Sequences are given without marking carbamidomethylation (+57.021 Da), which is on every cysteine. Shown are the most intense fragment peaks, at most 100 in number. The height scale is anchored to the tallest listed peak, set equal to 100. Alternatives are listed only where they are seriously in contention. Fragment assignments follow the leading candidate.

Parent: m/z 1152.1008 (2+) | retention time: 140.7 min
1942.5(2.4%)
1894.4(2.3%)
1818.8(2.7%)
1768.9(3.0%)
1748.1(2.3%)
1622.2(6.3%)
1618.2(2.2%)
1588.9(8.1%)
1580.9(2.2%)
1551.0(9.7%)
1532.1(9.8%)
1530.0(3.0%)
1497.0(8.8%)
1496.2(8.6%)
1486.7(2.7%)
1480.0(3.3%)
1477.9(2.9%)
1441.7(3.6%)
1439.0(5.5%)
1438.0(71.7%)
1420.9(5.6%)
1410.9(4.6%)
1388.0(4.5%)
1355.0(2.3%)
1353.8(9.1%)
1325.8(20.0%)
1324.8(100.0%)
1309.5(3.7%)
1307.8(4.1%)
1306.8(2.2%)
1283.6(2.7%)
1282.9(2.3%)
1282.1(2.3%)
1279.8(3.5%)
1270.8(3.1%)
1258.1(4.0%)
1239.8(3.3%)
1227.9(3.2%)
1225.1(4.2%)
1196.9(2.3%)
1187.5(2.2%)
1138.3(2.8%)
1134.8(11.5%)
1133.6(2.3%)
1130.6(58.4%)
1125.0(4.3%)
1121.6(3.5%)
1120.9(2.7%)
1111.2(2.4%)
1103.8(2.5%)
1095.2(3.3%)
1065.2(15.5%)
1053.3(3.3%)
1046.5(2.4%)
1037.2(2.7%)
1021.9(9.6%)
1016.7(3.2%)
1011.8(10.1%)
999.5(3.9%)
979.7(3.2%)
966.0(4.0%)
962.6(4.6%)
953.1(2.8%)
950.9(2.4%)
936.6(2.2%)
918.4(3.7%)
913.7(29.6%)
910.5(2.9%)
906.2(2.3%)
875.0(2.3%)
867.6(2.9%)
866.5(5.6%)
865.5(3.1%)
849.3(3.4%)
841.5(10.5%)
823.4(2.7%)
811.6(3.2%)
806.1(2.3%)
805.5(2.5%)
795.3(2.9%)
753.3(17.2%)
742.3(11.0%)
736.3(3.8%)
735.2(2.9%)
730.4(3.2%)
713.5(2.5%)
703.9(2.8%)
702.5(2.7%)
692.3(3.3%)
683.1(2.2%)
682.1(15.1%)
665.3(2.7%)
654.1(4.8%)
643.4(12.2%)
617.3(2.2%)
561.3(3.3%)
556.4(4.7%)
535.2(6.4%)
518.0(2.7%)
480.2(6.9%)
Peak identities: y5 at 556.4 | y6 at 643.4 | y7 at 742.3 | y8 at 841.5 | y10 at 1011.8 | y13 at 1324.8 | y14 at 1438.0 | y15 at 1551.0 | y16 at 1622.2 | y18++ at 913.7 | y21++ at 1065.2 | b5 at 535.2 | b6 at 682.1 | b7 at 753.3 | b8 at 866.5 | b9 at 979.7 | b17 at 1748.1 | y9-H2O at 936.6 | y13-H2O at 1306.8 | y13-NH3 at 1307.8 | y14-NH3 at 1420.9 | b7-H2O at 735.2 | b6 iso1 at 683.1 | b8 iso1 at 867.6 | y13 iso1 at 1325.8 | y14 iso1 at 1439.0
ID: [+43.0058]-MMGDGFAILPSEGIVVSPVRGK (prob. 80%) or another sequence or form (prob. 20%)
Precursor neutral mass: 2302.187 Da

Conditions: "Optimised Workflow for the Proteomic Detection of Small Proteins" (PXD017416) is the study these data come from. Taxon: Bacillus subtilis subsp. subtilis str. 168. Sample conditions: strain: 168 trp+; material: cells; extract: Lys-C digest; method: LTQ Orbitrap Elite, CID. Precursors were fragmented using CID. Low-resolution MS/MS; allow 0.5 m/z on fragment masses.